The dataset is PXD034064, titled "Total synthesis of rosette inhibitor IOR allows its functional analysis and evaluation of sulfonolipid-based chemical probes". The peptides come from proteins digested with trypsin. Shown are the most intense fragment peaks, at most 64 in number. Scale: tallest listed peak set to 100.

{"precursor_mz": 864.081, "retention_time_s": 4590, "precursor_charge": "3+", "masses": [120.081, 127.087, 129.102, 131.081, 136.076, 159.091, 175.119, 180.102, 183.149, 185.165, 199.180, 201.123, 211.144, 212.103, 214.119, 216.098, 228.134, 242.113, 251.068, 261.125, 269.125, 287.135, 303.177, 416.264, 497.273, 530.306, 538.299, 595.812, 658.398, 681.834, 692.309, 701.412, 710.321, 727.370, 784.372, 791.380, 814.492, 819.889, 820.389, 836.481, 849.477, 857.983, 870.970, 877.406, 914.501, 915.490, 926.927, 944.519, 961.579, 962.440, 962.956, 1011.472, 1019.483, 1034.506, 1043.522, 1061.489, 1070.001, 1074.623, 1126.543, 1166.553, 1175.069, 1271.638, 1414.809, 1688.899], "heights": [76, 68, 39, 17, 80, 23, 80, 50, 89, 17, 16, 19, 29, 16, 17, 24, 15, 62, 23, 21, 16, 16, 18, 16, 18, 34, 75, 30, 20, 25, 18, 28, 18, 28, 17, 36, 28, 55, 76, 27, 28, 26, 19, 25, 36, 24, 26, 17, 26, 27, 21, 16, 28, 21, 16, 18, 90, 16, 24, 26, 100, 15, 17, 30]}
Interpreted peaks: 175.119: y1, 538.299: y4, 784.372: y6, 1034.506: y8, 595.812: y9^2, 681.834: y11^2, 819.889: y13^2, 877.406: y14^2, 926.927: y15^2, 962.440: y16^2, 1019.483: y17^2, 1070.001: y18^2, 1126.543: y19^2, 1175.069: y20^2, 242.113: b2, 1061.489: y18-17^2, 1166.553: y20-17^2, 214.119: a2, 183.149: PI-28 internal, 211.144: PI internal, 216.098: TN internal, 269.125: TNA-18 internal, 287.135: TNA internal, 497.273: PITNA internal, 120.081: imm. F, 136.076: imm. Y, 820.389: y13^2 13C
Suggested sequence: (+42.01)-AQPITNAVDFEGDRHLMDLYSR
Certainty: confident
Formula: C112H172N32O37S
Intensity explained: 56%
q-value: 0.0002
Residues the ladder does not order: A1-Q2, F10-E11, G12-D13, H15-L16, M17-D18, L19-S21